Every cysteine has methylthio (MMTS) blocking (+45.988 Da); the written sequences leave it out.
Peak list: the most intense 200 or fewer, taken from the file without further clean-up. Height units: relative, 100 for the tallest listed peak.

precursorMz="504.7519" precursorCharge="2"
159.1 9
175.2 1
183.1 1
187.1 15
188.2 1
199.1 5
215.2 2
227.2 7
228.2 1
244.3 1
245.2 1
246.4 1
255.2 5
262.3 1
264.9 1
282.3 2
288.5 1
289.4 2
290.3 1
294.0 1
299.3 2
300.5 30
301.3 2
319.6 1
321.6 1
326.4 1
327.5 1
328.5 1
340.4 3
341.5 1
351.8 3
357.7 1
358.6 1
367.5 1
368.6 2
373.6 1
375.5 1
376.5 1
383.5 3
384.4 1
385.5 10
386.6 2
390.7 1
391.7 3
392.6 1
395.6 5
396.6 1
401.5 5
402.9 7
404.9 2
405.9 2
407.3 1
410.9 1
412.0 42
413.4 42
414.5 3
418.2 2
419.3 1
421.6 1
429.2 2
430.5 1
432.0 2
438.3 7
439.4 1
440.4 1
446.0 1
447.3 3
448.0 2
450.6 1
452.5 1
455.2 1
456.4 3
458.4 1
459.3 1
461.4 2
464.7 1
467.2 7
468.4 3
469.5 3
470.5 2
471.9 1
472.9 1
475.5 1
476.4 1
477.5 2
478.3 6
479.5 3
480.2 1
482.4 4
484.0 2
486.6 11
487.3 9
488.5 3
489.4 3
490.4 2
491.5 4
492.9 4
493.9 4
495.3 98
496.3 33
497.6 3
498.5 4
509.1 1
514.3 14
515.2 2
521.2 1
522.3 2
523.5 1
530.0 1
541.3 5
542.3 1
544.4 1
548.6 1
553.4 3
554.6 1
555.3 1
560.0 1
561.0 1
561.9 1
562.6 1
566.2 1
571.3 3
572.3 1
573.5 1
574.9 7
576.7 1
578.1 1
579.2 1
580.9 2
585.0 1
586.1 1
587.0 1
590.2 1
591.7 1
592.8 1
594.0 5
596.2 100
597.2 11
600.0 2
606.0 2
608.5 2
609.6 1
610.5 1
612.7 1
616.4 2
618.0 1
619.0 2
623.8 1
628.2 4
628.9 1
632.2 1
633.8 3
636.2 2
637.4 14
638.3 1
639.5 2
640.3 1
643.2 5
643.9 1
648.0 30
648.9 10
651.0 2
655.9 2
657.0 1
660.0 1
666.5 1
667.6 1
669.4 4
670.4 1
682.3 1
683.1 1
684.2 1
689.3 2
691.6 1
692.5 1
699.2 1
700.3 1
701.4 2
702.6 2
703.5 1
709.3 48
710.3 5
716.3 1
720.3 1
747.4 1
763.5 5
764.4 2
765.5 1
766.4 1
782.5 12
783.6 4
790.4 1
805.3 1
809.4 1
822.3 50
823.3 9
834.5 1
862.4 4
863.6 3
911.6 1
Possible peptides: {"SVLITGCNR": 0.99}
Theoretical neutral mass: 1007.4892 Da
Precursor mass error: +0.0 ppm
Protein match: C-factor (BEMITA_LOCUS12832, A0A9P0ANV5)
Location: 3-11
Measured neutral mass: 1007.489 Da
Matched peaks: 438.3: y(3) | 495.3: y(4) | 596.2: y(5) | 709.3: y(6) | 822.3: y(7) | 412.0: y(7) 2+ | 187.1: b(2) | 300.5: b(3) | 413.4: b(4) | 514.3: b(5) | 571.3: b(6) | 553.4: b(6)-H2O | 159.1: a(2) | 414.5: b(4) M+1 | 439.4: y(3) M+1 | 496.3: y(4) M+1 | 515.2: b(5) M+1 | 572.3: b(6) M+1 | 597.2: y(5) M+1 | 710.3: y(6) M+1 | 823.3: y(7) M+1

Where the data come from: The sample originates from Bemisia tabaci. Conditions of this sample: material: whole adult insects; medium: cotton seedlings. Protease used: trypsin. Spectra from LTQ Orbitrap Velos. MS2 resolution: low (0.5 m/z tolerance).